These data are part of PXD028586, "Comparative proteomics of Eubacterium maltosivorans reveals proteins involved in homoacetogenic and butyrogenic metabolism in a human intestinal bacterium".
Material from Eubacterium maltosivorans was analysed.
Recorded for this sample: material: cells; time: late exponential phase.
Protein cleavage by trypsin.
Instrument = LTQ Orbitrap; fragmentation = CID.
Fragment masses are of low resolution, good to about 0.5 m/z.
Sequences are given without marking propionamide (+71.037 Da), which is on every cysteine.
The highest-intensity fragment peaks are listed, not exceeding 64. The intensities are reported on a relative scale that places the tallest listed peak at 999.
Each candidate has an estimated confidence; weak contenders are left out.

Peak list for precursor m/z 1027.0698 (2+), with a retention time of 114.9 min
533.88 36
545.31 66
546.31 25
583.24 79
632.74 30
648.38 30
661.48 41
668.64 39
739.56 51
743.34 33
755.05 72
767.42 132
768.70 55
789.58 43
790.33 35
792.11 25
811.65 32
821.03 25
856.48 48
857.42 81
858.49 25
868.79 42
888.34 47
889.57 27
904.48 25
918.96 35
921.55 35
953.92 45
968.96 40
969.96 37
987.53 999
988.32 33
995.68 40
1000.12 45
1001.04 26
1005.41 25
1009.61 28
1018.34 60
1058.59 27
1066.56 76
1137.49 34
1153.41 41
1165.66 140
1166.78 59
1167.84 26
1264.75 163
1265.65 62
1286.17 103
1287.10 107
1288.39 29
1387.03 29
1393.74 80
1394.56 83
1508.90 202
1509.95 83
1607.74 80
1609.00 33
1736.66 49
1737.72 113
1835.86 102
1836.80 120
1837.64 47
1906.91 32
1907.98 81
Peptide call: VIELGRVPMAVVEDVEVAK
Confidence: 99%
Modifications: none | Formula: C91H157N23O28S | Explained intensity: 59% | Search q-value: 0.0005 | Order not shown by the fragments: V1-E3, L4-V7, P8-M9, E16-V17
Fragment ions:
y5 545.31
y5 13C 546.31
a7 739.56
b7 767.42
y16++ 856.48
y8 888.34
y9 987.53
b9 995.68
y10 1058.59
b10 1066.56
b11 1165.66
b11 13C 1166.78
b12 1264.75
b12 13C 1265.65
b13 1393.74
b13 13C 1394.56
b14 1508.90
b14 13C 1509.95
b15 1607.74
b17 1835.86
b17 13C 1836.80
b18 1906.91